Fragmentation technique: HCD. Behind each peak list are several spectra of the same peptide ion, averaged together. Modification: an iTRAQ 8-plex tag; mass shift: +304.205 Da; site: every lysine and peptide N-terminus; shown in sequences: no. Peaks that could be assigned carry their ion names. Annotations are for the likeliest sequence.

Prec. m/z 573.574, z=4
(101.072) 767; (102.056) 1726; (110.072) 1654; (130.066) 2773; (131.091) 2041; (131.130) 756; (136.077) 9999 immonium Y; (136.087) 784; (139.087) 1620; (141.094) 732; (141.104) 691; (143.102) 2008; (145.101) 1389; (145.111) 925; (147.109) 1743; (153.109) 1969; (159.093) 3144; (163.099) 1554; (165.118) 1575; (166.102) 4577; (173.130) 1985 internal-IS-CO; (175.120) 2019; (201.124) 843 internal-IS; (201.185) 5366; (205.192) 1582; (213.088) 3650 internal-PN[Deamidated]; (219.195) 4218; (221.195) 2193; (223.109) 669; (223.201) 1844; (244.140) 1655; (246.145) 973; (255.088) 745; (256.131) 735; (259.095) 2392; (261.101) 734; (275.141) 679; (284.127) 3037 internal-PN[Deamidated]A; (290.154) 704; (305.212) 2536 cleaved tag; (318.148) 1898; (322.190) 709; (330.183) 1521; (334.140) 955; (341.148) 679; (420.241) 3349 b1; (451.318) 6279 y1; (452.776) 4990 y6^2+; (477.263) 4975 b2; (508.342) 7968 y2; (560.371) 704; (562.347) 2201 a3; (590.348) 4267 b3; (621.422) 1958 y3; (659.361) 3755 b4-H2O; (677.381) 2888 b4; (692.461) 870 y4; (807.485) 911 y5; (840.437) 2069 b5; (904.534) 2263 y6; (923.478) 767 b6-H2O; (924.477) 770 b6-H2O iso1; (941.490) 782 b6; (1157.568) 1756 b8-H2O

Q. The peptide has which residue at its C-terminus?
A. Lysine [K].

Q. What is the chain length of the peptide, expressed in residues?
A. Residues: 16.

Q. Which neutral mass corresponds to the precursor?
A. Neutral mass = 4 × (m/z − 1.00728) = 2290.267 Da.

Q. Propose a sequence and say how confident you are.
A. DGISYTFSIVPN[Deamidated]ALGK
Estimated probability: 0.99
Close rivals: none